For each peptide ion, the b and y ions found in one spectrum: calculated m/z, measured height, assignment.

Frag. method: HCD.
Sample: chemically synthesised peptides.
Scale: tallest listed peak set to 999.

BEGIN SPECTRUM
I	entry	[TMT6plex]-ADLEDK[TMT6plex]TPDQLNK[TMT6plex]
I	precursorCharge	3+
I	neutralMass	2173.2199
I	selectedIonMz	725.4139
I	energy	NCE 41
Product m/z         Relative intensity  assignment
-----------------------------------------------------------
1443.773            10                  b9
1231.693            10                  b7
1130.646            20                  b6
1044.589            50                  y7
943.541             220                 y6
880.004             10                  y11^2
846.488             40                  y5
786.419             90                  b10^2
773.388             460                 b5
731.461             230                 y4
722.390             190                 b9^2
701.427             100                 y8^2
658.361             180                 b4
616.350             70                  b7^2
603.403             150                 y3
565.827             100                 b6^2
529.318             170                 b3
490.319             360                 y2
416.234             999                 b2
376.276             380                 y1
301.207             230                 b1
END SPECTRUM

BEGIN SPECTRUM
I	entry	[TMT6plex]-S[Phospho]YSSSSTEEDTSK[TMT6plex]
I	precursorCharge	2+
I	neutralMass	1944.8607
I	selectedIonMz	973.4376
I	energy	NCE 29
Product m/z         Relative intensity  assignment
-----------------------------------------------------------
1549.707            220                 y12
1386.643            200                 y11
1382.520            210                 b10
1299.611            230                 y10
1267.493            60                  b9
1212.579            220                 y9
1138.450            50                  b8
1125.547            180                 y8
1038.515            190                 y7
937.468             190                 y6
821.328             40                  b5
808.425             260                 y5
679.382             260                 y4
647.264             80                  b3
564.355             999                 y3
560.232             40                  b2
463.308             200                 y2
397.169             529                 b1
376.276             260                 y1
END SPECTRUM

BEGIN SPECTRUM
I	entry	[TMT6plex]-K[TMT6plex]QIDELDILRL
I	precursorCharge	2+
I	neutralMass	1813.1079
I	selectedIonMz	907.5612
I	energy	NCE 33
Product m/z         Relative intensity  assignment
-----------------------------------------------------------
1526.919            20                  b9
1413.835            40                  b8
1300.751            529                 b7
1227.694            90                  y10
1185.724            40                  b6
1099.636            40                  y9
1072.640            130                 b5
986.552             70                  y8
943.598             679                 b4
871.525             729                 y7
842.014             420                 b10^2
763.963             150                 b9^2
742.482             160                 y6
715.487             60                  b2
707.421             240                 b8^2
650.879             390                 b7^2
629.398             70                  y5
593.366             20                  b6^2
587.428             200                 b1
536.824             30                  b5^2
514.371             999                 y4
401.287             140                 y3
288.203             60                  y2
END SPECTRUM

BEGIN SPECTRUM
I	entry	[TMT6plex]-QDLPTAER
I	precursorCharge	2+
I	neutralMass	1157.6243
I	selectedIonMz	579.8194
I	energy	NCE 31
Product m/z         Relative intensity  assignment
-----------------------------------------------------------
984.520             380                 b7
855.477             200                 b6
801.410             160                 y7
784.440             140                 b5
686.383             989                 y6
683.393             30                  b4
586.340             509                 b3
573.299             230                 y5
476.246             20                  y4
473.256             999                 b2
375.199             10                  y3
358.229             160                 b1
304.162             20                  y2
175.119             579                 y1
END SPECTRUM

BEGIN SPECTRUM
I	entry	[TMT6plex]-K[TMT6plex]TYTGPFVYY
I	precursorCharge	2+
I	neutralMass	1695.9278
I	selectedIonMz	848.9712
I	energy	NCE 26
Product m/z         Relative intensity  assignment
-----------------------------------------------------------
1352.798            60                  b8
1253.729            40                  b7
1009.608            30                  b5
952.587             30                  b4
851.539             20                  b3
758.434             460                 b9^2
688.334             10                  y5
676.903             999                 b8^2
627.368             460                 b7^2
587.428             10                  b1
553.834             20                  b6^2
505.308             40                  b5^2
345.145             50                  y2
END SPECTRUM

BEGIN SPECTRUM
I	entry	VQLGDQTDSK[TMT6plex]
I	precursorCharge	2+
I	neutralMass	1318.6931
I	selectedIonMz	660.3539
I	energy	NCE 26
Product m/z         Relative intensity  assignment
-----------------------------------------------------------
1092.573            509                 y8
979.489             519                 y7
922.468             110                 y6
857.400             40                  b8
807.441             160                 y5
742.373             50                  b7
679.382             290                 y4
641.325             60                  b6
610.820             150                 y9^2
578.335             200                 y3
546.790             999                 y8^2
513.267             70                  b5
463.308             160                 y2
376.276             90                  y1
341.218             180                 b3
228.134             539                 b2
END SPECTRUM

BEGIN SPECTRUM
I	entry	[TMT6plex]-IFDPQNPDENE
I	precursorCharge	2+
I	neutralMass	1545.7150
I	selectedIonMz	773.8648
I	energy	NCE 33
Product m/z         Relative intensity  assignment
-----------------------------------------------------------
1285.626            50                  b9
1156.584            50                  b8
944.504             589                 b6
942.380             10                  y8
830.461             320                 b5
717.269             30                  y6
702.402             50                  b4
605.350             999                 b3
603.226             280                 y5
506.173             10                  y4
490.323             120                 b2
391.146             20                  y3
343.254             130                 b1
262.103             110                 y2
148.060             30                  y1
END SPECTRUM

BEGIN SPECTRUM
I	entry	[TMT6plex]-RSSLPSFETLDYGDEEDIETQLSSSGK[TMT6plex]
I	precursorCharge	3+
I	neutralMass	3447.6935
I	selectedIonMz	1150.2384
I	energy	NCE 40
Product m/z         Relative intensity  assignment
-----------------------------------------------------------
1797.886            60                  b14
1462.774            400                 b11
1393.737            50                  y11
1347.747            70                  b10
1278.710            70                  y10
1234.663            130                 b9
1165.626            160                 y9
1133.615            280                 b8
1086.003            390                 b17^2
1036.584            250                 y8
1028.489            70                  b16^2
1004.573            80                  b7
963.968             70                  b15^2
935.536             160                 y7
899.446             280                 b14^2
857.504             100                 b6
841.933             40                  b13^2
813.422             50                  b12^2
807.477             490                 y6
770.472             60                  b5
731.891             849                 b11^2
694.393             999                 y5
673.419             350                 b4
617.835             230                 b9^2
607.361             480                 y4
567.311             420                 b8^2
560.335             120                 b3
520.329             360                 y3
502.790             80                  b7^2
433.297             420                 y2
429.256             140                 b6^2
386.271             100                 b1
385.740             70                  b5^2
376.276             509                 y1
END SPECTRUM

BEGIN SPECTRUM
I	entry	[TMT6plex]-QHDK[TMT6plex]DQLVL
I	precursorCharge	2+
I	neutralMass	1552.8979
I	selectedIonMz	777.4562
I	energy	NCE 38
Product m/z         Relative intensity  assignment
-----------------------------------------------------------
1196.684            120                 y8
1059.625            60                  y7
944.598             110                 y6
711.909             310                 b8^2
662.375             849                 b7^2
610.315             330                 b3
605.833             939                 b6^2
541.803             999                 b5^2
495.288             70                  b2
484.290             70                  b4^2
358.229             250                 b1
231.170             30                  y2
END SPECTRUM